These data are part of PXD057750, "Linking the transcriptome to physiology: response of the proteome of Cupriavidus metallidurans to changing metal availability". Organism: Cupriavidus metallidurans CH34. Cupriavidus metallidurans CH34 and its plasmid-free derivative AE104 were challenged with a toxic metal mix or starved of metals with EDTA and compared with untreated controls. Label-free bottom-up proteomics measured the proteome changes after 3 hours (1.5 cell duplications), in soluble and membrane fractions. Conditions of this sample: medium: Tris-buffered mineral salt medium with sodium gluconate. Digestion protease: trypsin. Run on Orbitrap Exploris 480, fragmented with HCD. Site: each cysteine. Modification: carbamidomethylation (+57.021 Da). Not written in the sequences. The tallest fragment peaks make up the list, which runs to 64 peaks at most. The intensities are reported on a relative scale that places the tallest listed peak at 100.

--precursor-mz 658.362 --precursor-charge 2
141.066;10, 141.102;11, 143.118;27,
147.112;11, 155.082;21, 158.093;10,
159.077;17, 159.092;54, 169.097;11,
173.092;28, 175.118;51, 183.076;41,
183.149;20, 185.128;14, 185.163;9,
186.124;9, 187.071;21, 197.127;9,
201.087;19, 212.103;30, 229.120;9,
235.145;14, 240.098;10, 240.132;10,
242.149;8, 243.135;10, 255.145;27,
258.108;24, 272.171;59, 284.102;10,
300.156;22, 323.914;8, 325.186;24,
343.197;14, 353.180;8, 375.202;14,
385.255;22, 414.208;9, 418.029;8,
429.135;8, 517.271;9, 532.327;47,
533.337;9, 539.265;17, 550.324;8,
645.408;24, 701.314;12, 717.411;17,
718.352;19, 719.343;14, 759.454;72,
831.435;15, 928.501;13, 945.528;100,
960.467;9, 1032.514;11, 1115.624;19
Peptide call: EAGLWNLFLPR, 99%
PTMs: none
Elemental formula: C63H94N16O15
Calculated mass: 1314.7085 Da
Explained intensity: 58%
Backbone bonds with an ion: 9 of 10
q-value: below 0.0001
Taxon: Cupriavidus metallidurans
Annotated peaks: 158.093 is y1-NH3, 159.092 is immonium W, 173.092 is a2, 175.118 is y1, 183.076 is b2-H2O, 201.087 is b2, 240.098 is b3-H2O, 242.149 is int AGL, 255.145 is y2-NH3, 258.108 is b3, 272.171 is y2, 353.180 is b4-H2O, 375.202 is int NLF, 385.255 is y3, 532.327 is y4, 539.265 is b5-H2O, 645.408 is y5, 759.454 is y6, 928.501 is y7-NH3, 945.528 is y7, 1115.624 is y9